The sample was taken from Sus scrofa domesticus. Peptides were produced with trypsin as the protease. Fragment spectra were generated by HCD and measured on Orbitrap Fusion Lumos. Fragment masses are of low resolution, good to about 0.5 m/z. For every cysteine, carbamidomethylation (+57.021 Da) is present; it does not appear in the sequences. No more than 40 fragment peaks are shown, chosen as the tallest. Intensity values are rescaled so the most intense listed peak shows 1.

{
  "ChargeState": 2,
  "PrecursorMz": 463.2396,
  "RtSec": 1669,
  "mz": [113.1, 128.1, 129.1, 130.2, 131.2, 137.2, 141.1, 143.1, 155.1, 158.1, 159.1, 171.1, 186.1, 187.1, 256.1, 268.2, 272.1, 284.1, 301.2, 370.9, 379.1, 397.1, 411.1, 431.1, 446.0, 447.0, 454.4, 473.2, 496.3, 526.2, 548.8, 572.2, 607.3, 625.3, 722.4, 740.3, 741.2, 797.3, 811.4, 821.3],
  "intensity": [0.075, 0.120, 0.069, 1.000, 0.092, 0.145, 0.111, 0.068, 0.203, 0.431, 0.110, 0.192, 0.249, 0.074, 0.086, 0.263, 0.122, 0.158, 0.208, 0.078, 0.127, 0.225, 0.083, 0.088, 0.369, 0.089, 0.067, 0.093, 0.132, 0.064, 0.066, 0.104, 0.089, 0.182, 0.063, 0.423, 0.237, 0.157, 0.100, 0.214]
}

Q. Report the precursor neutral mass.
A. With 1.00728 as the proton mass, (m/z − 1.00728) × 2 = 924.465 Da.

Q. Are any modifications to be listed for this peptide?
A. Yes. Present: a heavy SILAC label on K8.

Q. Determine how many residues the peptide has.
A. Residues: 8.

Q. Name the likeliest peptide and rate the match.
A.
  NADEVELK(+8), probability 99%

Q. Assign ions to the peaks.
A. {"y1-H2O": 137.2, "y1": 155.1, "a2": 158.1, "b2": 186.1, "y2": 268.2, "b3-NH3": 284.1, "b3": 301.2, "y6²⁺": 370.9, "y3": 397.1, "p-H2O²⁺": 454.4, "y4": 496.3, "y5-H2O": 607.3, "y5": 625.3, "y6-H2O": 722.4, "y6": 740.3, "y6 isotope": 741.2, "y7": 811.4}

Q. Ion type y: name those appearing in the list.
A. y1, y2, y3, y4, y5, y6 and y7.

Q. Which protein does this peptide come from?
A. Collagen alpha-1(XII) chain (COL12A1, A0A4X1UX90), residues 1338 to 1345 (shared; other genes: 1).